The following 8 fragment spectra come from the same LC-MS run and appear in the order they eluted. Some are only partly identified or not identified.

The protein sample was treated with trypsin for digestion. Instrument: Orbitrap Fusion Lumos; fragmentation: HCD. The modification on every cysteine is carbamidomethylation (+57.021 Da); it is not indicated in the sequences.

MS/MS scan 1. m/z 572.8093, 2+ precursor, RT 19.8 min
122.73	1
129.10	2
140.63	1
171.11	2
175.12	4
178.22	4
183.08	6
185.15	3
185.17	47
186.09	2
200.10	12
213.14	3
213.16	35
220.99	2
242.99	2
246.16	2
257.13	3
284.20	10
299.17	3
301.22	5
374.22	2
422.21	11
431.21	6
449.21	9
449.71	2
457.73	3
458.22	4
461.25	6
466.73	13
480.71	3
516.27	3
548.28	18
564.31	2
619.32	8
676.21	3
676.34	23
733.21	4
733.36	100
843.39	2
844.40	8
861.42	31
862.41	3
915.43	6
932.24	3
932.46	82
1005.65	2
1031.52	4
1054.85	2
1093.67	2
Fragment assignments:
171.11 → int. VA
175.12 → y1
185.17 → a2
186.09 → int. QG
200.10 → int. AQ
213.16 → b2
246.16 → y2
257.13 → int. AQG
284.20 → b3
299.17 → int. VAQ
374.22 → y3
422.21 → y9-H2O++
431.21 → y9++
457.73 → y10-H2O++
458.22 → y10-NH3++
461.25 → y4
466.73 → y10++
516.27 → y11++
548.28 → y5
619.32 → y6
676.34 → y7
733.36 → y8
844.40 → y9-NH3
861.42 → y9
915.43 → y10-NH3
932.46 → y10
1031.52 → y11
Assignment: LVAQGGASSQAR
Est. probability: 99%
Modified residues: none
Error: +3.9 ppm

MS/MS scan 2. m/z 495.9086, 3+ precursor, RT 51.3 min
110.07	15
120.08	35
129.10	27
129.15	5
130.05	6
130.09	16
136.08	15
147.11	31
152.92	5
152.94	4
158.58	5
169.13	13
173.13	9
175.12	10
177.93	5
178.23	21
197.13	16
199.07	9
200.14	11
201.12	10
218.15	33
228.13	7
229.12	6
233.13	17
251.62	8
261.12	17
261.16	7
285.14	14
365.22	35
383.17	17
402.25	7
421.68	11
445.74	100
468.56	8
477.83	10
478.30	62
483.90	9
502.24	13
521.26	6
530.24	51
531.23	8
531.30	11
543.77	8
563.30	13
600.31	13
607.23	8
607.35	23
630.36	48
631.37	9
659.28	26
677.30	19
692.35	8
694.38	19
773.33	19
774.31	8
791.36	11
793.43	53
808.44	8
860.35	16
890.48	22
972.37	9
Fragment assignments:
120.08 → F immonium
129.10 → y1-H2O
130.09 → y1-NH3
147.11 → y1
200.14 → y2-H2O
201.12 → y2-NH3
218.15 → y2
261.16 → int. LF
365.22 → y3
383.17 → b3-H2O
478.30 → y4
530.24 → b4-H2O
531.23 → b4-NH3
607.35 → y5
659.28 → b5-H2O
677.30 → b5
694.38 → y6
773.33 → b6-H2O
774.31 → b6-NH3
860.35 → b7-H2O
Assignment: EDRFENSELFAK as its M+1 isotope
Est. probability: 99%
Modified residues: none

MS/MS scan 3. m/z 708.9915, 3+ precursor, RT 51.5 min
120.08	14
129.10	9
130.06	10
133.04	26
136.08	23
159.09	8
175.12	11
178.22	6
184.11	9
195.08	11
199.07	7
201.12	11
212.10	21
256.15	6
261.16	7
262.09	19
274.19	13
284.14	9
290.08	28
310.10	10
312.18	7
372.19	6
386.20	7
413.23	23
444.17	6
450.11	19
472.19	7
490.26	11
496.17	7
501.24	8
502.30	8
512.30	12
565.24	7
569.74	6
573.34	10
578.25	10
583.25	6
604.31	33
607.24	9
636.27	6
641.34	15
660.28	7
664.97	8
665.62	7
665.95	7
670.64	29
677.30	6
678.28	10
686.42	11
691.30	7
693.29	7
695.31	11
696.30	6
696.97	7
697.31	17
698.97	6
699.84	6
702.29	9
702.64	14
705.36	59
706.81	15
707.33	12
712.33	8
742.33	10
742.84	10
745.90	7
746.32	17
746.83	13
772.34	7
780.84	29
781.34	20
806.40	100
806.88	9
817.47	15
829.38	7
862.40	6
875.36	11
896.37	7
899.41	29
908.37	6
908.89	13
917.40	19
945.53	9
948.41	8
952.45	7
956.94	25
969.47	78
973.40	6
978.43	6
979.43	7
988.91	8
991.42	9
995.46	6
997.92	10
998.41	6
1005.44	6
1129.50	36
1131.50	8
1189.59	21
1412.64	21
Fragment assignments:
133.04 → C(cam) immonium
136.08 → Y immonium
159.09 → W immonium
175.12 → y1
184.11 → a2
195.08 → b2-NH3
212.10 → b2
256.15 → int. PW-CO
274.19 → y2
284.14 → int. PW
310.10 → b3-NH3
386.20 → y3-NH3
444.17 → int. PWC
490.26 → y4
496.17 → b5-NH3
569.74 → b10-NH3++
578.25 → b10++
604.31 → y5
670.64 → y17+++
695.31 → b7-NH3
705.36 → y6
706.81 → y11++
712.33 → b7
742.33 → y12++
742.84 → y12++ 13C
806.40 → y7
862.40 → y14-NH3++
899.41 → y15++
948.41 → y16-NH3++
952.45 → y8-NH3
956.94 → y16++
969.47 → y8
978.43 → b9-NH3
979.43 → b9-NH3 13C
995.46 → b9
1005.44 → y17++
1129.50 → y9
1412.64 → y11
Assignment: NPN[Deamidated]GEKAPWCYTTNSEVR as its M+1 isotope
Est. probability: 90%
Modified residues: deamidation on N3

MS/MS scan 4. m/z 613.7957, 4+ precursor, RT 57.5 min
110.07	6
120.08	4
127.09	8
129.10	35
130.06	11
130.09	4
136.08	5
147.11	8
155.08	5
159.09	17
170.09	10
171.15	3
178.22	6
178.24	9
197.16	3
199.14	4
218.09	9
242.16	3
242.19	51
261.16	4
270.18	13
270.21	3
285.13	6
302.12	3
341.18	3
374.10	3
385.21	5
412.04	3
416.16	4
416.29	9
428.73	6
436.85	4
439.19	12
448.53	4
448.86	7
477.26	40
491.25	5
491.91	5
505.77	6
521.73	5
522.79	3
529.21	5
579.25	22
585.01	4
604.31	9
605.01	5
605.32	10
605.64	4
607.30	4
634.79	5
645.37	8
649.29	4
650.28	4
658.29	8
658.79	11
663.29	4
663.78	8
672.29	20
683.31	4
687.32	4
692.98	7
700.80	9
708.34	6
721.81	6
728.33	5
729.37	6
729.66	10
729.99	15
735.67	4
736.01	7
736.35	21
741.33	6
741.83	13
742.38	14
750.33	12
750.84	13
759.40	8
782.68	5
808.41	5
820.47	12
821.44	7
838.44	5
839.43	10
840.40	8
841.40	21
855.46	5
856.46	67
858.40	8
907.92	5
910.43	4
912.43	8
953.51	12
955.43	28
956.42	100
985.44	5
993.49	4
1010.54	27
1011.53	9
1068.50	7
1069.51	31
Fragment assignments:
110.07 → H immonium
120.08 → F immonium
129.10 → y1-H2O
130.09 → y1-NH3
147.11 → y1
159.09 → W immonium
242.19 → y2-H2O
270.18 → int. GVI
285.13 → b2
385.21 → int. N[Deamidated]GVI
416.16 → int. NDW
416.29 → y4
428.73 → y8++
448.53 → b11+++
448.86 → b11+++ 13C
477.26 → y9++
505.77 → y10++
521.73 → b9++
529.21 → b4
579.25 → b10++
645.37 → y6
663.29 → b11-H2O++
663.78 → b11-NH3++
672.29 → b11++
721.81 → b12++
741.33 → b13-H2O++
742.38 → y7-NH3
750.33 → b13++
750.84 → b13++ 13C
759.40 → y7
839.43 → y8-NH3
856.46 → y8
953.51 → y9
993.49 → y10-NH3
1010.54 → y10
Assignment: HFEDGKDVNDWVGPPNNN[Deamidated]GVIK
Est. probability: 90%
Alternative assignments: HFEDGKDVNDWVGPPNN[Deamidated]NGVIK (10%)
Modified residues: deamidation on N18
Error: +3.3 ppm

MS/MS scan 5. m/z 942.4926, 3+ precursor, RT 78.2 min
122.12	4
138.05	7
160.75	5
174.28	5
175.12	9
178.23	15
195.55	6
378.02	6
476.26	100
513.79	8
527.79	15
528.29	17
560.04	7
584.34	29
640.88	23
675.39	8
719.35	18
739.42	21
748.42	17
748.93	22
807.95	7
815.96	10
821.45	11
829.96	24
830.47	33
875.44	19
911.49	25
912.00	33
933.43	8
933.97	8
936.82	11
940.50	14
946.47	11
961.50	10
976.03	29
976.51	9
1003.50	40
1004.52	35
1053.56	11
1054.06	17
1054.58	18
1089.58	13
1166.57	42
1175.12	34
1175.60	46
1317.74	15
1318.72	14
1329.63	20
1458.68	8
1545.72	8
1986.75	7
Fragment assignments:
175.12 → y1
476.26 → y4
527.79 → b10++
528.29 → b10++ 13C
584.34 → b11++
640.88 → b12++
675.39 → b13-H2O++
719.35 → y7
748.93 → b14++
821.45 → b15-H2O++
875.44 → y9
912.00 → b16++
936.82 → precursor-NH3+++
940.50 → b17++
946.47 → y10
976.03 → b18++
1003.50 → y11
1004.52 → b19++
1054.06 → b20++
1054.58 → b10
1089.58 → b21++
1166.57 → y12
1175.60 → b23++
1329.63 → y13
1458.68 → y14
1545.72 → y15
Assignment: TPAPRPPLSHLLSQ[Deamidated]YYGAGVAGDPGFR
Est. probability: 70%
Alternative assignments: TPAPRPPLSHLLSQYYGAGVAGDPGFR as its M+1 isotope (20%)

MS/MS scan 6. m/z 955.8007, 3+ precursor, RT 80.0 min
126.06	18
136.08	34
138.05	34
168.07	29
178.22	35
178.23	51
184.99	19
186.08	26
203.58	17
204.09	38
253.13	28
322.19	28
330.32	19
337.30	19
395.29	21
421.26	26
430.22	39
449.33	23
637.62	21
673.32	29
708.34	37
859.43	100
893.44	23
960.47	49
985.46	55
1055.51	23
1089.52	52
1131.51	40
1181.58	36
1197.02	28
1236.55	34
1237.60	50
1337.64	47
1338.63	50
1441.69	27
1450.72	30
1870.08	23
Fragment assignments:
136.08 → Y immonium
253.13 → y2
322.19 → b3
421.26 → b4
430.22 → y7++
708.34 → b13++
859.43 → y7
960.47 → y8
1089.52 → y9
1181.58 → b11
1337.64 → y11
1450.72 → y12
Assignment: LAHVSEPSTCVYALTFETPLVCHPH
Est. probability: 90%
Modified residues: only the fixed ones
Error: +6.2 ppm

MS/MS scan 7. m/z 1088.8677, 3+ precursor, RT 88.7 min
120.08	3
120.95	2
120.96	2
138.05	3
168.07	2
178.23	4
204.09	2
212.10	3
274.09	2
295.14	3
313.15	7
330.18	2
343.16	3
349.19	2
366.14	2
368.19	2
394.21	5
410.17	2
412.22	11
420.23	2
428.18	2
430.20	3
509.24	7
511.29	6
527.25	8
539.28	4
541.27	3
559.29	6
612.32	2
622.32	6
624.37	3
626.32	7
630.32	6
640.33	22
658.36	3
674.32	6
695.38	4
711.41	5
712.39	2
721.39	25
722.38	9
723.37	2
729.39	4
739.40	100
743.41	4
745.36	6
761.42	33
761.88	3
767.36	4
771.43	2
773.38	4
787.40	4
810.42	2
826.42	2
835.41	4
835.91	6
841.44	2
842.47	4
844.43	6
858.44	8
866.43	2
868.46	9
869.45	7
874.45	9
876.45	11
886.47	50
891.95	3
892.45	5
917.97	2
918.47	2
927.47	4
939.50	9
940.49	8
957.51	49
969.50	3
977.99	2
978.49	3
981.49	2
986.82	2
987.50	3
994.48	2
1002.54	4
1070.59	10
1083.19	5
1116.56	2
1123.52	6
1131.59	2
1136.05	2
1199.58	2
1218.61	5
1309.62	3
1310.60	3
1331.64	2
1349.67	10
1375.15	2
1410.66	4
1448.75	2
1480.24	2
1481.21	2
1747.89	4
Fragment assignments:
120.08 → F immonium
761.88 → b15++
767.36 → y7
826.42 → b16-H2O++
835.41 → b16++
835.91 → b16++ 13C
866.43 → y8
891.95 → b17++
892.45 → b17++ 13C
918.47 → b18-H2O++
927.47 → b18++
977.99 → b19++
978.49 → b19++ 13C
986.82 → y27+++
994.48 → y9
1116.56 → b11
1123.52 → y10
1199.58 → b22++
1309.62 → y11
1410.66 → y12
Assignment: TGFPLSGAHFTPTHAFLATWEQVGAYEEAK as its M+1 isotope
Est. probability: 90%
Modified residues: none

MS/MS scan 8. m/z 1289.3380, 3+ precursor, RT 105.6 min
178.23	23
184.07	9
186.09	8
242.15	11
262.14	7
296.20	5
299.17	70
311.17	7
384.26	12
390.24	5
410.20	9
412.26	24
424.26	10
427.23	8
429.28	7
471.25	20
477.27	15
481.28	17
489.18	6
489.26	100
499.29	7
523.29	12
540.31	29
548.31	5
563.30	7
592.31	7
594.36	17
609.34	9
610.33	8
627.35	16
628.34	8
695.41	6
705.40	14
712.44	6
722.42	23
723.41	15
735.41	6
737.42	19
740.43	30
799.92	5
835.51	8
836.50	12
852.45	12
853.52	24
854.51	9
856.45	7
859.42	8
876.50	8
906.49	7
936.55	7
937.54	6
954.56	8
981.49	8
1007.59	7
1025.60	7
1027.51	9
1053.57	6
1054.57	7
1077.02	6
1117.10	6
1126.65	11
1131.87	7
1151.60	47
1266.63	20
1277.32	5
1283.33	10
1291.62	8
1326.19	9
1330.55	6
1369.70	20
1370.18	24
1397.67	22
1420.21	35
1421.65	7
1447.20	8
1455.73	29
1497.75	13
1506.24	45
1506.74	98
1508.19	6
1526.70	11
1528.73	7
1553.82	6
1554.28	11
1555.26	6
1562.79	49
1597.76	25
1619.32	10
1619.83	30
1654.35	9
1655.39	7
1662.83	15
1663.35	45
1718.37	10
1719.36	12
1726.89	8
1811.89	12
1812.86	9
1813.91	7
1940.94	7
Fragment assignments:
186.09 → int. GQ
242.15 → int. QL
262.14 → y2
299.17 → b3
384.26 → a4
390.24 → y3
412.26 → b4
427.23 → int. GQLQ
477.27 → y4
523.29 → b5-NH3
540.31 → b5
609.34 → b6-H2O
610.33 → b6-NH3
627.35 → b6
712.44 → a7
722.42 → b7-H2O
723.41 → b7-NH3
737.42 → y6
740.43 → b7
835.51 → b8-H2O
836.50 → b8-NH3
852.45 → y7
853.52 → b8
936.55 → b9-H2O
937.54 → b9-NH3
954.56 → b9
981.49 → y8
1007.59 → b10-H2O
1025.60 → b10
1027.51 → y18++
1077.02 → y19++
1126.65 → b11
1151.60 → y10
1266.63 → y11
1369.70 → y25++
1397.67 → y12
1420.21 → y26++
1447.20 → y27-NH3++
1455.73 → y27++
1497.75 → y28-NH3++
1506.24 → y28++
1506.74 → y28++ 13C
1526.70 → y13
1554.28 → y29-NH3++
1562.79 → y29++
1597.76 → y14
1619.32 → y30++
1619.83 → y30++ 13C
1654.35 → y31-NH3++
1662.83 → y31++
1718.37 → y32-NH3++
1726.89 → y32++
1811.89 → y16
1940.94 → y17
Assignment: LGQLQSIITATSANAELVLETLAEMDGLEDFLSKDK as its M+2 isotope
Est. probability: 99%
Modified residues: none